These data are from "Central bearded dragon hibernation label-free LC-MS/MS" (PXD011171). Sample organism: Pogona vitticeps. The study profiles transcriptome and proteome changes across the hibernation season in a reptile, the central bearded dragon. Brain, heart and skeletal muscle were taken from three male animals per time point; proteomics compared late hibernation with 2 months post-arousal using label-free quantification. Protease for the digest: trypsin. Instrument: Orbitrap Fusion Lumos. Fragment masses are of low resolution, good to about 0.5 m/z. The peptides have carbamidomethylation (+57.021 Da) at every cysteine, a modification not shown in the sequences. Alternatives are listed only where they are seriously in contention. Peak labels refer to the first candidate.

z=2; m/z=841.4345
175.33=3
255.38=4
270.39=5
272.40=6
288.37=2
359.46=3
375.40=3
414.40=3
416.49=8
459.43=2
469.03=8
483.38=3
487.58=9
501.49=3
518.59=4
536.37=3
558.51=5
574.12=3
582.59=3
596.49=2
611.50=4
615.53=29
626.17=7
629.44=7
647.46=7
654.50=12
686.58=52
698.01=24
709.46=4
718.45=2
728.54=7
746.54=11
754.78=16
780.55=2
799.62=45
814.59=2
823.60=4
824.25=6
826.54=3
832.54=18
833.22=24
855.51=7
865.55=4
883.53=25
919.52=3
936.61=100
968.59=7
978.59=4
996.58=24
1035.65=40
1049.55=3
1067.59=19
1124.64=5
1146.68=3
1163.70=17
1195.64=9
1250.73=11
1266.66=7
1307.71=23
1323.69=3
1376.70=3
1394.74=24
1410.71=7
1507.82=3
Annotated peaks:
| m/z | ion |
|---|---|
| 936.61 | y10 |
| 686.58 | y8 |
| 799.62 | y9 |
| 1035.65 | y11 |
| 615.53 | y7 |
| 883.53 | b9 |
| 996.58 | b10 |
| 1394.74 | y15 |
| 698.01 | y15(2+) |
| 1307.71 | y14 |
| 1067.59 | b11 |
| 832.54 | precursor-H2O(2+) |
| 1163.70 | y12 |
| 754.78 | y16(2+) or b17(2+) |
| 654.50 | y14(2+) |
| 1250.73 | y13 |
| 746.54 | b8 |
| 1195.64 | b13 |
| 469.03 | y10(2+) |
| 1266.66 | b14 |
| 968.59 | a10 |
| 1410.71 | b16 |
| 855.51 | a9 |
| 728.54 | b8-H2O |
| 629.44 | b7-H2O |
| 647.46 | b7 |
| 1124.64 | b12 |
| 558.51 | y6 |
| 518.59 | y11(2+) |
| 865.55 | b9-H2O |
| 978.59 | b10-H2O |
| 1323.69 | b15 |
| 1376.70 | y15-H2O |
| 1146.68 | y12-NH3 |
| 582.59 | y12(2+) |
| 919.52 | y10-NH3 |
| 375.40 | b4 |
| 1049.55 | b11-H2O |
| 414.40 | b5-H2O |
| 718.45 | a8 |
| 288.37 | b3 |
Top candidate: SSLSGSQVHLAGAAGSPR
Assignment confidence: almost certain, 99%
Mods: none
Precursor mass error: +0.1 ppm
Share of listed intensity explained: 84%
Bonds covered: 14 of 17
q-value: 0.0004
From protein: Proline-rich transmembrane protein 2 isoform X1 (PRRT2, A0A6J0U1L7)